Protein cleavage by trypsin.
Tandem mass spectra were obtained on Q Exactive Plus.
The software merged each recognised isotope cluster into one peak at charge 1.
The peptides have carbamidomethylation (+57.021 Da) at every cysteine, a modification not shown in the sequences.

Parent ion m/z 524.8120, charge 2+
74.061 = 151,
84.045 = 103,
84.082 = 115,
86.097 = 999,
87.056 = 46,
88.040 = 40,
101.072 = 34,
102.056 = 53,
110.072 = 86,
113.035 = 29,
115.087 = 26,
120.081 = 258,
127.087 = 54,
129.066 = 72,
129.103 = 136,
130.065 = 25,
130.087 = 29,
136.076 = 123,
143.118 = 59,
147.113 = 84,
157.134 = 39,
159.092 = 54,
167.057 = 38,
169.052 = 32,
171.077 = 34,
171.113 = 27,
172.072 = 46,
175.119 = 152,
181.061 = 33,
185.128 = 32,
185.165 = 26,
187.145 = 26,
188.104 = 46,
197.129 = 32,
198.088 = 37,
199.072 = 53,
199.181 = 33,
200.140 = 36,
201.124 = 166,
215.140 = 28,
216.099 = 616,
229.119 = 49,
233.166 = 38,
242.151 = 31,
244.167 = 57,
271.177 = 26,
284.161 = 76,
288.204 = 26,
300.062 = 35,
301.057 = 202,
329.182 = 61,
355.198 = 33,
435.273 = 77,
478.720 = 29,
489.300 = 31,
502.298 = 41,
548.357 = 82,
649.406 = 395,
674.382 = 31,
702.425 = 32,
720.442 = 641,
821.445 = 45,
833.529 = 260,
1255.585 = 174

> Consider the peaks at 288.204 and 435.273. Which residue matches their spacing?
The interval measures 147.069 and matches phenylalanine (F), residue mass 147.068.

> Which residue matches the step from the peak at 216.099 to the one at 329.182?
Subtraction gives 113.083, which matches the residue mass of leucine or isoleucine (L/I) (113.084).

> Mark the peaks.
y1 = 175.119, y2 = 288.204, y3 = 435.273, y4 = 548.357, y5 = 649.406, y6 = 720.442, y7 = 833.529, b2 = 216.099, b3 = 329.182, y2-NH3 = 271.177, y6-H2O = 702.425, b2-H2O = 198.088, b2-NH3 = 199.072, a1 = 74.061, a2 = 188.104, IA-CO internal = 157.134, IA internal = 185.128, TI-CO internal = 187.145, TI-H2O internal = 197.129, TI internal = 215.140, immonium L/I = 86.097, immonium N = 87.056, immonium F = 120.081

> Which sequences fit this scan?
TNIATIFIR
Match confidence: high

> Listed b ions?
b2 and b3.

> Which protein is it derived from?
Fatty acid metabolism regulator protein (fadR, A0AB37VHJ4), residues 106 to 114.